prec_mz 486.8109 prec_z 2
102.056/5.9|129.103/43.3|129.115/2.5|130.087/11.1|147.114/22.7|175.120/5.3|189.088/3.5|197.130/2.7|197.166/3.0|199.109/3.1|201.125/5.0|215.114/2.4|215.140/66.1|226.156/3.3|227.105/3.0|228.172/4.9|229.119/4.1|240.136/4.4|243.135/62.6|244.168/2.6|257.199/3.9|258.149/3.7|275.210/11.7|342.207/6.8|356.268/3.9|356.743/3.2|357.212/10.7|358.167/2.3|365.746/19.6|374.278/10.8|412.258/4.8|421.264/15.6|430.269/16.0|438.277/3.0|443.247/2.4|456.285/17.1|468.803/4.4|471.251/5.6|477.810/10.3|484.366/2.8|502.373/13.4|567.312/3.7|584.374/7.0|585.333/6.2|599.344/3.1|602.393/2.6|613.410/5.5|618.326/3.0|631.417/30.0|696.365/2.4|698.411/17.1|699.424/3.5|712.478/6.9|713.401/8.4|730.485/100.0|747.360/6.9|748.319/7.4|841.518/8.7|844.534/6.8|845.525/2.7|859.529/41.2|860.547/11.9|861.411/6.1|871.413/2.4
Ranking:
1. LEVEKVKK (0.99)
Modifications: none
Molecular formula: C44H81N11O13
Precursor mass error: +5.9 ppm
Bond coverage: 7 of 7
Annotated peaks:
730.485 y6
215.140 a2
243.135 b2
129.103 y1-H2O
859.529 y7
631.417 y5
147.114 y1
365.746 y6^2+
456.285 internal VEKV
698.411 b6
430.269 y7^2+
421.264 y7-H2O^2+
502.373 y4
275.210 y2
130.087 y1-NH3
374.278 y3
357.212 internal VEK
477.810 precursor-H2O^2+
841.518 y7-H2O
712.478 y6-H2O
342.207 b3
102.056 immonium E
471.251 b4
613.410 y5-H2O
201.125 internal EV-CO
228.172 internal KV
229.119 internal EV
356.268 y3-H2O
257.199 y2-H2O
356.743 y6-H2O^2+
599.344 b5
484.366 y4-H2O

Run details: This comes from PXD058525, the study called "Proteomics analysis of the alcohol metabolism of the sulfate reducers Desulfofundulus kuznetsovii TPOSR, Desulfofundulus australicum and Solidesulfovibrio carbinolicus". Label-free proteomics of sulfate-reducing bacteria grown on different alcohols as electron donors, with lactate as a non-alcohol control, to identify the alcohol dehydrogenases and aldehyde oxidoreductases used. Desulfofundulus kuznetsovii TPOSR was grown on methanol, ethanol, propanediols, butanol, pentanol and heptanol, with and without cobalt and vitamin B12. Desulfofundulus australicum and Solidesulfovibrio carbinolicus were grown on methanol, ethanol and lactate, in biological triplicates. Experimental condition: material: cells; genotype: wild type; treatment: electron donor: ethanol; dose: 20 mM; medium: sulfate basal medium with cobalt and vitamin B12; time: mid-exponential phase. For digestion, trypsin was used. MS2 spectra: HCD, acquired on Orbitrap Exploris 480.